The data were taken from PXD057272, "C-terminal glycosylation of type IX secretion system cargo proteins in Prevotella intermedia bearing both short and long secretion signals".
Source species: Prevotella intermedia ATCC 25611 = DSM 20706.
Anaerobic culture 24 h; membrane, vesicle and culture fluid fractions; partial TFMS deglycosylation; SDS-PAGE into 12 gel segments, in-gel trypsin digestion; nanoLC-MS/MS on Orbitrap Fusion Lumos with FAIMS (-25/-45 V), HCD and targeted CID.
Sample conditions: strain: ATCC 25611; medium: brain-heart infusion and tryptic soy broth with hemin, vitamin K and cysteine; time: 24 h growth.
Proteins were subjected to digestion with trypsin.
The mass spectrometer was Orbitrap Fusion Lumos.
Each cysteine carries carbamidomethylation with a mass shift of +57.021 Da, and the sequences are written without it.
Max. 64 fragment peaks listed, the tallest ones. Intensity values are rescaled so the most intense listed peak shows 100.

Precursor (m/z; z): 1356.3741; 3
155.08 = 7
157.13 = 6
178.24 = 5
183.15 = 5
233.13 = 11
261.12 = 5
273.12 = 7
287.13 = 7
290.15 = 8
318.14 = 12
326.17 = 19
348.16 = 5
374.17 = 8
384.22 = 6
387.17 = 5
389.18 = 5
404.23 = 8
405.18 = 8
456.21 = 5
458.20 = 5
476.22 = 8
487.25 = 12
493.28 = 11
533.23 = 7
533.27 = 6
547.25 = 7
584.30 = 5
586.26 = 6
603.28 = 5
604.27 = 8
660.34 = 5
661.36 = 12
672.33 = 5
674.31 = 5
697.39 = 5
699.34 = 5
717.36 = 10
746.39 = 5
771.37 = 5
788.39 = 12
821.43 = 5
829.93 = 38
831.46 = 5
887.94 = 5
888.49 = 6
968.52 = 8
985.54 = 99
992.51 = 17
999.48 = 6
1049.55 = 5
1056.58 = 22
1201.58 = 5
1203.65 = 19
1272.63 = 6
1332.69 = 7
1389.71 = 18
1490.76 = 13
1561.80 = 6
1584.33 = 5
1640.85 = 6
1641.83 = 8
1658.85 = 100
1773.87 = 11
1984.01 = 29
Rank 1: AIGPYSQAIEANGLVITSGQLPIDPATGEFAPGGIKEQTR (confidence 90%)
Formula: C180H288N48O59
Calculated monoisotopic mass: 4066.1011 Da
Precursor mass error: -0.2 ppm
Bonds covered: 17 of 39
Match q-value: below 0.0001
Order not fixed by the main ion series: A1-Q7, I9-G13, L14-L21, P22-I23, G33-I35, Q38-R40
Fragment ions:
ion	m/z
y16	1658.85
y9	985.54
y16++	829.93
y19	1984.01
y10	1056.58
int. PID	326.17
y11	1203.65
y13	1389.71
y19++	992.51
y14	1490.76
b8	788.39
int. GPY	318.14
int. KEQT	487.25
y5	661.36
y17	1773.87
int. PY-CO	233.13
y9++	493.28
b7	717.36
y9-NH3	968.52
int. TSGQ	374.17
int. GPYS	405.18
y3	404.23
y16-NH3	1641.83
int. PYSQ	476.22
int. PYSQA	547.25
int. GP	155.08
int. SQA	287.13
int. SGQ	273.12
y12	1332.69
a2	157.13
y15	1561.80
b13	1272.63
y8	888.49
y16-H2O	1640.85
y4	533.27
int. NGLV	384.22
int. PYS	348.16
int. PATGEF	603.28
int. PATGE	456.21
b7-H2O	699.34
b8-NH3	771.37
int. PYSQAI	660.34
int. PY	261.12